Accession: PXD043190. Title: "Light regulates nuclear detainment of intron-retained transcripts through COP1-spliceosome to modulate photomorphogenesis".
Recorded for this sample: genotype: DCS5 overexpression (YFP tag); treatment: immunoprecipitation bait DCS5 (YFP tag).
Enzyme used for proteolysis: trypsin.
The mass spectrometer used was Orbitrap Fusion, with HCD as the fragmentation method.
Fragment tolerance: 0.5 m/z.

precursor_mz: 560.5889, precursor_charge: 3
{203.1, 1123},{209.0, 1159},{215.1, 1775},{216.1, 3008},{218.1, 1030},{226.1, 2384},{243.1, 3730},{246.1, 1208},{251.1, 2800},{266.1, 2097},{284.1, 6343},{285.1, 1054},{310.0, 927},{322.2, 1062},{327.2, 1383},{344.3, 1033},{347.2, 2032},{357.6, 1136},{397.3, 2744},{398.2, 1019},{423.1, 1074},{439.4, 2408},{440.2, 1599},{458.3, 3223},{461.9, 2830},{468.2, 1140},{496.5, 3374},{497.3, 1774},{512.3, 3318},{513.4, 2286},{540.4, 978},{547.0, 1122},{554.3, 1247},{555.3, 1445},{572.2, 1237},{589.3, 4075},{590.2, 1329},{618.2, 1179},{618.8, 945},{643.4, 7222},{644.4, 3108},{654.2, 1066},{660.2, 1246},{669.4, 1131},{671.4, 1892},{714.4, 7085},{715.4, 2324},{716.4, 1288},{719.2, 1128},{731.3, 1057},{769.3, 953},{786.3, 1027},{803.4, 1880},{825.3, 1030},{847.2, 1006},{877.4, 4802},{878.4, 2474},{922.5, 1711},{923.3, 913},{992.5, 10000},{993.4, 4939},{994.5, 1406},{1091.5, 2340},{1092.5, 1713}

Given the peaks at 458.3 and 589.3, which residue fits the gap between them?
They sit 131.0 apart, and that matches methionine (M) (residue mass 131.0).

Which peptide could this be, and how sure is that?
1. NQTNMVDYAMDIHK | firm

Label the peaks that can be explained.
[(284.1, "y2"), (397.3, "y3"), (512.3, "y4"), (643.4, "y5"), (322.2, "y5 2+"), (714.4, "y6"), (877.4, "y7"), (439.4, "y7 2+"), (992.5, "y8"), (496.5, "y8 2+"), (1091.5, "y9"), (243.1, "b2"), (458.3, "b4"), (589.3, "b5"), (803.4, "b7"), (226.1, "b2-NH3"), (327.2, "b3-NH3"), (572.2, "b5-NH3"), (215.1, "a2"), (398.2, "y3 iso1"), (590.2, "b5 iso1"), (644.4, "y5 iso1"), (715.4, "y6 iso1"), (878.4, "y7 iso1"), (993.4, "y8 iso1"), (1092.5, "y9 iso1")]

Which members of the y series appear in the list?
y2, y3, y4, y5, y6, y7, y8 and y9.

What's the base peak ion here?
At m/z 992.5: y8, corresponding to the last 8 residues (DYAMDIHK), charge 1+.

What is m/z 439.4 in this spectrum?
m/z 439.4 is y7 2+: the last 7 residues (YAMDIHK), charge 2+.